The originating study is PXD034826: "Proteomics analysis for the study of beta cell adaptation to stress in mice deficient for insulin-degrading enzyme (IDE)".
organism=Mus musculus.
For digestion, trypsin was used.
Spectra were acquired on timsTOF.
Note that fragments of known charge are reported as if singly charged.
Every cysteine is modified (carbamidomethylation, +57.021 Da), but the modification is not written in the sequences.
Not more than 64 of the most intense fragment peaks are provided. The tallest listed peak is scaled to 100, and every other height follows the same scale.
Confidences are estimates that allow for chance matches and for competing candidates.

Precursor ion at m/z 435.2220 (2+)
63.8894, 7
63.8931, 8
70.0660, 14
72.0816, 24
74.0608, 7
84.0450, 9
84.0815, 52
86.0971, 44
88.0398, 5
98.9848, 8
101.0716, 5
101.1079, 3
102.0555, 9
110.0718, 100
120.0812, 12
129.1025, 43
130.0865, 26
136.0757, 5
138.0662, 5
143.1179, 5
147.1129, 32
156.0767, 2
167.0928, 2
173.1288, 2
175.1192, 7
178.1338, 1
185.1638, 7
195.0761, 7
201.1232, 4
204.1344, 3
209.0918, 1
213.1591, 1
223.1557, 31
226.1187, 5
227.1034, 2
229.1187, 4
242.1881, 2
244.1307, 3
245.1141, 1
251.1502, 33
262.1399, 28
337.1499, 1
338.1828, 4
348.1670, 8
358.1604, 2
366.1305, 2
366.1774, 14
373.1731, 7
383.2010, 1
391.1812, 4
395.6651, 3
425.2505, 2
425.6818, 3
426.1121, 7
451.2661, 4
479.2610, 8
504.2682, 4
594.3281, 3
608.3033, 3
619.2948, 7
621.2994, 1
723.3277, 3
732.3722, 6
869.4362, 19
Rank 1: HLDIEDK
Posterior probability: 0.99
Error: +0.5 ppm
Share of listed intensity explained: 76%
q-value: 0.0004
Species: Mus musculus
Annotation: 84.05 is Imm-E-H2O, 84.08 is Imm-K-NH3, 86.10 is Imm-L/I, 88.04 is Imm-D, 101.11 is Imm-K, 102.06 is Imm-E, 110.07 is Imm-H, 129.10 is y1-H2O, 130.09 is y1-NH3, 147.11 is y1, 201.12 is internal LD-CO, 223.16 is a2, 229.12 is internal LD, 244.13 is y2-H2O, 245.11 is y2-NH3, 251.15 is b2, 262.14 is y2, 338.18 is a3, 348.17 is b3-H2O, 358.16 is internal DIE, 366.18 is b3, 373.17 is y3-H2O, 391.18 is y3, 451.27 is a4, 479.26 is b4, 504.27 is y4, 608.30 is b5, 619.29 is y5, 723.33 is b6, 732.37 is y6, 869.44 is p